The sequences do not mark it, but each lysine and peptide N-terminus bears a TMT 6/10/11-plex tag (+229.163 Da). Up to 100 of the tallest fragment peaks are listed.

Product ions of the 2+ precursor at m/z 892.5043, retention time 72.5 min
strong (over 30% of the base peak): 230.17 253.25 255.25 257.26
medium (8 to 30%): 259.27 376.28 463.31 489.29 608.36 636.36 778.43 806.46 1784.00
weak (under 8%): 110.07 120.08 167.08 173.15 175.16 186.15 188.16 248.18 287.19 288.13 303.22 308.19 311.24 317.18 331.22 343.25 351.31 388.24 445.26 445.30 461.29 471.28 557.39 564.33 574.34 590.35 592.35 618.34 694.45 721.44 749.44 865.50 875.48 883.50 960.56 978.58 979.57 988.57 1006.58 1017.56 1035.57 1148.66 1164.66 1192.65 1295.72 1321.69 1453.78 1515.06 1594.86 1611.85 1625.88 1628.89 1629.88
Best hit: TGTFLGSLWESK - confident, 99%
Modifications: only the fixed ones; Error: +1.0 ppm; Matched intensity: 46%; Bonds covered: 10 of 11; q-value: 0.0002; Residues the ladder does not order: S7-L8
Peak assignments:
| m/z | ion |
|---|---|
| 376.28 | y1 |
| 463.31 | y2 |
| 592.35 | y3 |
| 778.43 | y4 |
| 1035.57 | y7 |
| 1148.66 | y8 |
| 1295.72 | y9 |
| 1453.78 | y11 |
| 331.22 | b1 |
| 388.24 | b2 |
| 489.29 | b3 |
| 636.36 | b4 |
| 749.44 | b5 |
| 806.46 | b6 |
| 1006.58 | b8 |
| 1192.65 | b9 |
| 1321.69 | b10 |
| 445.30 | y2-H2O |
| 574.34 | y3-H2O |
| 1017.56 | y7-H2O |
| 471.28 | b3-H2O |
| 618.34 | b4-H2O |
| 875.48 | b7-H2O |
| 988.57 | b8-H2O |
| 303.22 | a1 |
| 461.29 | a3 |
| 608.36 | a4 |
| 721.44 | a5 |
| 978.58 | a8 |
| 1164.66 | a9 |
| 883.50 | precursor-H2O++ |
| 1784.00 | precursor |
| 120.08 | immonium F |
| 230.17 | tag ion |

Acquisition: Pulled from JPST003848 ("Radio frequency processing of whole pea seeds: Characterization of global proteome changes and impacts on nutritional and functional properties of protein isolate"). The sample was obtained from Lathyrus oleraceus subsp. oleraceus. Protein isolate from pea seeds, TMT labelling, fractionation into 8 fractions per plex, LC-MS/MS on Q Exactive. Sample conditions: material: seed protein isolate. The peptides result from digestion with trypsin. What were the spectra measured on? Q Exactive.